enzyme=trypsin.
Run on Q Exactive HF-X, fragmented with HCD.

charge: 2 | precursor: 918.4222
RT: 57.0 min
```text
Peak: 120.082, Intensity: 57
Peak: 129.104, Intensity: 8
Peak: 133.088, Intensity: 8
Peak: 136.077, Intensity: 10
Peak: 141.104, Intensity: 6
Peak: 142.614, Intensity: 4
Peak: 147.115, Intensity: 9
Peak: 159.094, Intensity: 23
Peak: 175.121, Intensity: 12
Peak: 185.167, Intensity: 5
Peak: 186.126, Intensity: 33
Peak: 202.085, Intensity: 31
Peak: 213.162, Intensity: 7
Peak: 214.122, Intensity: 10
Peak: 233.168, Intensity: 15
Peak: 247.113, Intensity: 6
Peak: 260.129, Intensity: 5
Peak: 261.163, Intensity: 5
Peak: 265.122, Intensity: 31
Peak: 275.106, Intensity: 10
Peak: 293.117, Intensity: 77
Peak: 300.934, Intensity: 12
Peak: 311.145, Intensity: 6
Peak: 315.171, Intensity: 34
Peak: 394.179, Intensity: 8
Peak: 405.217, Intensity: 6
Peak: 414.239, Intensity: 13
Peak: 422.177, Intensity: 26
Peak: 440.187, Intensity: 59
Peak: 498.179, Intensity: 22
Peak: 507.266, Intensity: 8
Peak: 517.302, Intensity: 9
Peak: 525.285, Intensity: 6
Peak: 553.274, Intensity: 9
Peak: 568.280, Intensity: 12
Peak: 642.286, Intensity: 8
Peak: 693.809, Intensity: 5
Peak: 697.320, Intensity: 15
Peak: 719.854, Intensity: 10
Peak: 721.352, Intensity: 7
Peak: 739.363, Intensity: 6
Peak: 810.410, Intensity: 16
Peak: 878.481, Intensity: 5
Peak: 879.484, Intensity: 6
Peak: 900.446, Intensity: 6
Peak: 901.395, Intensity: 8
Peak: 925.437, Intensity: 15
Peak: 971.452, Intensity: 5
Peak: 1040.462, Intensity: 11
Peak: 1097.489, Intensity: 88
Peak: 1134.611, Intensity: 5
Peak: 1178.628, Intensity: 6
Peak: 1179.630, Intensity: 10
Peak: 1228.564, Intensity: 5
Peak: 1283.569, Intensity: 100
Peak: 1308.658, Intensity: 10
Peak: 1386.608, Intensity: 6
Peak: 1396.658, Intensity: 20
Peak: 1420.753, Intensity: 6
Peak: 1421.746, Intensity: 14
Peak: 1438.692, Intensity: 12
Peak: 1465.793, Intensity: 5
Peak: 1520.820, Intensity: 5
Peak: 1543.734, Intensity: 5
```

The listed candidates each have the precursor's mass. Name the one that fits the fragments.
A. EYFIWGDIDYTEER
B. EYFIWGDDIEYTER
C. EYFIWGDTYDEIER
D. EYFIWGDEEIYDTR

Candidate B. Matched ions (b and y): 12 for A, 15 for B, 11 for C and 11 for D.

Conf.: 0.99
Peak labels:
* 175.121 = y1
* 405.217 = y3
* 568.280 = y4
* 697.320 = y5
* 810.410 = y6
* 925.437 = y7
* 1040.462 = y8
* 1097.489 = y9
* 1283.569 = y10
* 642.286 = y10^2+
* 1396.658 = y11
* 1543.734 = y12
* 293.117 = b2
* 440.187 = b3
* 553.274 = b4
* 275.106 = b2-18
* 422.177 = b3-18
* 265.122 = a2
* 233.168 = internal FI-28
* 261.163 = internal FI
* 311.145 = internal YF
* 120.082 = imm. F
* 136.077 = imm. Y
* 159.094 = imm. W